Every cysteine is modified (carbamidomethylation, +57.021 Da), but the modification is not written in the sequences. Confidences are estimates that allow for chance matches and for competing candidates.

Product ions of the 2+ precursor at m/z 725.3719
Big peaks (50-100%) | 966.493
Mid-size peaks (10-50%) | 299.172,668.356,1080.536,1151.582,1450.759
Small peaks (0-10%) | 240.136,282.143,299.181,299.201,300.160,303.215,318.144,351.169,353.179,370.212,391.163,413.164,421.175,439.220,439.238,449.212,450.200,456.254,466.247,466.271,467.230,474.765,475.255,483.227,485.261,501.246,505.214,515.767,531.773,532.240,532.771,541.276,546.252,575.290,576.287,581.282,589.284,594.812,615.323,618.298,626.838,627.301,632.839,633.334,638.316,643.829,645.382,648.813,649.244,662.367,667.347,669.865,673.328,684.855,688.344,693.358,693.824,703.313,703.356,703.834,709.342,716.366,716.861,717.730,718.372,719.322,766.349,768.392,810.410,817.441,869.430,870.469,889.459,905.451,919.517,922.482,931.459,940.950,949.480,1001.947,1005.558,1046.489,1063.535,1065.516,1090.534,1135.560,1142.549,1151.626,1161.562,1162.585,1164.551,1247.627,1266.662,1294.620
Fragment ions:
y2 303.215
y3 466.271
y5 667.347
y6 768.392
y7 869.430
y8 966.493
y9 1080.536
y10 1151.582
y10(2+) 576.287
y11(2+) 632.839
y12(2+) 668.356
b3 299.172
b4 370.212
b12(2+) 638.316
y8-NH3 949.480
y9-NH3 1063.535
y9-H2O(2+) 531.773
y11-NH3 1247.627
b3-NH3 282.143
b4-NH3 353.179
b5-H2O 466.247
b5-NH3 467.230
precursor-H2O(2+) 716.366
precursor-NH3(2+) 716.861
Suggested sequence: NALANPTTNSYKR, probability 0.99
Modifications: none; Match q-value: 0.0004; Protein match: Glutamine synthetase (glnA, P0A9C7); Order taken from the database: N9-S10

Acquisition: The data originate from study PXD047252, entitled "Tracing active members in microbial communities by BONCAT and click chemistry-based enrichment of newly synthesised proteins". Organisms in this study: Saccharomyces cerevisiae and Escherichia coli str. K-12 substr. W3110. The sample: extract: newly synthesised protein eluate (amino acid-blocked streptavidin beads). The digest was prepared with trypsin. Mass spectrometer used: Bruker Daltonics timsTOF series.